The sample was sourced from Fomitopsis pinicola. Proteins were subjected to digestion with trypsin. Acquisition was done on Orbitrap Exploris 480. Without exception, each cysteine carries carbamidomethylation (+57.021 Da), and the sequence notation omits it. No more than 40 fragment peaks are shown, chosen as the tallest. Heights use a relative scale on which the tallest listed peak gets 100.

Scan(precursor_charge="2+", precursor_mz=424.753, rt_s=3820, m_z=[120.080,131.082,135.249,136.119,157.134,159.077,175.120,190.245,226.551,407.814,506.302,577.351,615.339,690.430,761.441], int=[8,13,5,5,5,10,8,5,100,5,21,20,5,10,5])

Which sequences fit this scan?
SALAALFR (99%)

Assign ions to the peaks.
[(577.351, "y5"), (131.082, "a2"), (690.430, "y6"), (159.077, "b2"), (120.080, "F immonium"), (175.120, "y1")]

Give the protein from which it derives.
Uncharacterized protein (FOMPIDRAFT_1021769, S8G2F5, Fomitopsis schrenkii), residues 86 to 93.